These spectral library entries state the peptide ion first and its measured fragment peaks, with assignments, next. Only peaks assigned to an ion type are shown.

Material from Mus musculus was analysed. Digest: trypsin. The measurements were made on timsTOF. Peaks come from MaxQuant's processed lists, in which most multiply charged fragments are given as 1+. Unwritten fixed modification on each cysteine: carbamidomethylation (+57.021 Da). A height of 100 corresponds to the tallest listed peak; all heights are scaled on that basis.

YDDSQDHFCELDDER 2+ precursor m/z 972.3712
<pre>
136.0757:5 imm Y
175.1189:11 y1
251.1007:2 a2
279.0976:3 b2
304.1614:53 y2
394.1248:4 b3
419.1884:12 y3
481.1558:2 b4
534.2151:5 y4
647.2986:6 y5
723.7830:2 y11-NH3²⁺
724.2383:4 b6
775.8109:9 y12²⁺
833.3173:16 y13²⁺
843.2833:2 b7-H2O
861.2995:10 b7
919.3393:2 y7-NH3
936.3711:17 y7
980.3726:3 a8
1008.3687:7 b8
1083.4402:22 y8
1168.3993:3 b9
1220.4980:23 y9
1297.4402:4 b10
1335.5266:12 y10
1410.5249:3 b11
1463.5852:3 y11
1525.5530:4 b12
1532.5977:2 y12-H2O
1640.5786:14 b13
1647.6243:3 y13-H2O
1780.6685:5 y14
1943.7294:100 precursor
</pre>
Estimated confidence: near certain, 99%

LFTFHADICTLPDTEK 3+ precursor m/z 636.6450
<pre>
133.0432:14 imm C(cam)
147.1129:20 y1
187.0717:11 internal-AD
203.1028:7 internal-TE-CO
213.0870:10 internal-PD
231.0965:9 internal-TE
233.1649:42 a2
261.1598:15 b2
295.1444:8 y5²⁺
314.1342:9 internal-PDT
377.2034:23 y3
386.1830:13 internal-TFH
443.1770:9 internal-PDTE
492.2301:8 y4
571.2692:9 y5-H2O
589.2825:100 y5
702.3668:17 y6
803.4147:18 y7
832.3983:25 b7
945.4871:14 b8
963.4479:9 y8
1188.5544:7 b10-H2O
1262.5962:9 y11
1399.6548:19 y12
</pre>
Estimated confidence: near certain, 99%